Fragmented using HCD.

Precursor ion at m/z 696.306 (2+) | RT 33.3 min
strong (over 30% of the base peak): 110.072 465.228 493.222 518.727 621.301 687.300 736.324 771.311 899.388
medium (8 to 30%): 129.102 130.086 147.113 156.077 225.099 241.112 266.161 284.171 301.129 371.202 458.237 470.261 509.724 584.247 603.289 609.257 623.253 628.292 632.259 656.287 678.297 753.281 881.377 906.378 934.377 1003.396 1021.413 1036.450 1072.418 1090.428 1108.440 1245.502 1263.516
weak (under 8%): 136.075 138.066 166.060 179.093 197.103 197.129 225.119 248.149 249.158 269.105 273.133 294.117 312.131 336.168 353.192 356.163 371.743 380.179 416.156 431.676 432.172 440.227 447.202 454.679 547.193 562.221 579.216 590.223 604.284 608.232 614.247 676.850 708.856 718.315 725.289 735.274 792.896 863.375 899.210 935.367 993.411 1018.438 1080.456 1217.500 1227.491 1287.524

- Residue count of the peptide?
  Residue count: 11.

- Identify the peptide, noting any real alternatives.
  - [Gln->pyro-Glu]-QLMHYDYSSHK [almost certain, 99%]

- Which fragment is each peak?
  110.072 → imm H
129.102 → y1-18
130.086 → y1-17
136.075 → imm Y
147.113 → y1
197.103 → internal SH-28
197.129 → a2
225.099 → internal SH
241.112 → internal MH-28
266.161 → y2-18
269.105 → internal MH
273.133 → internal HY-28
284.171 → y2
294.117 → internal SSH-18
301.129 → internal HY
312.131 → internal SSH
353.192 → y3-18
356.163 → b3
371.202 → y3
416.156 → internal HYD
432.172 → internal MHY
440.227 → y4-18
458.237 → y4
465.228 → a4
493.222 → b4
509.724 → y8-18^2
518.727 → y8^2
547.193 → internal MHYD
579.216 → internal HYDY
584.247 → y9^2
603.289 → y5-18
614.247 → b10-18^2
621.301 → y5
623.253 → b10^2
628.292 → a5
656.287 → b5
687.300 → parent-18^2
718.315 → y6-18
736.324 → y6
771.311 → b6
881.377 → y7-18
899.388 → y7
906.378 → a7
934.377 → b7
993.411 → a8
1003.396 → b8-18
1018.438 → y8-18
1021.413 → b8
1036.450 → y8
1090.428 → b9-18
1108.440 → b9
1217.500 → a10
1227.491 → b10-18
1245.502 → b10

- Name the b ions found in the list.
  b3, b4, b5, b6, b7, b8, b9 and b10.

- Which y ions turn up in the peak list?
  y1, y2, y3, y4, y5, y6, y7, y8 and y9.